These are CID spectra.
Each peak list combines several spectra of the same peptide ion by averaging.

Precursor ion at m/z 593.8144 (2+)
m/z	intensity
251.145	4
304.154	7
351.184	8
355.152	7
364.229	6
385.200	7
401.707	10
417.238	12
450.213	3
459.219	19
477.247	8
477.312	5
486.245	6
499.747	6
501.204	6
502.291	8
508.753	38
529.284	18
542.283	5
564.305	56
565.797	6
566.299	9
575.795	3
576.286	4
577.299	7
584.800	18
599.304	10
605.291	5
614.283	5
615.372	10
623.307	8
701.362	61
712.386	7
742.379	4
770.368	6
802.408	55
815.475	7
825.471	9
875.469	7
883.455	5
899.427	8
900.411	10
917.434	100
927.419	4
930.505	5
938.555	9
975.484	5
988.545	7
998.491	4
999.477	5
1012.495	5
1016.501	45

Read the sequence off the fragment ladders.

From precursor m/z 593.8144 and charge 2+, the neutral mass comes to 1185.614 Da.

The y series is read from the C-terminus and starts from water plus a proton (19.018):
y2 304.154: +285.136 = a gap that could be E + R, or V + W
y3 417.238: +113.084 = L/I
y4 564.305: +147.067 = F
y5 701.362: +137.057 = H
y6 802.408: +101.046 = T
y7 917.434: +115.026 = D
y8 1016.501: +99.067 = V
From the last y ion up to MH+: 170.12 = a gap that could be A + V, or G + L/I

b ladder, read from the N-terminal end, beginning with a proton (1.007):
b 385.200: +384.193 = an unresolved gap
b 486.245: +101.045 = T
b 623.307: +137.062 = H
b 770.368: +147.061 = F
b 883.455: +113.087 = L/I
b 1012.495: +129.040 = E
Step from the final b ion to the whole peptide (MH+ - H2O): 156.12 = R

Combined: [170.12]VDTHFLER. These steps give only the mass of each gap. Leu and Ile weigh the same, so both are written L.

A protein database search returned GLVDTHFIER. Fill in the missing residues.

Gap 170.12 -> GL (170.106)
Whole peptide: calculated 1185.614 Da, measured 1185.614.

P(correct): 0.99
Peak labels:
917.434 y7
701.362 y5
564.305 y4
802.408 y6
1016.501 y8
508.753 y8²⁺
459.219 y7²⁺
584.800 precursor-H2O²⁺
417.238 y3
900.411 y7-NH3
401.707 y6²⁺
899.427 y7-H2O
623.307 b6
351.184 y5²⁺
385.200 b4
304.154 y2
770.368 b7
501.204 internal-DTHF
499.747 y8-H2O²⁺
486.245 b5
1012.495 b9
999.477 y8-NH3
883.455 b8
605.291 b6-H2O
742.379 a7
998.491 y8-H2O
450.213 y7-H2O²⁺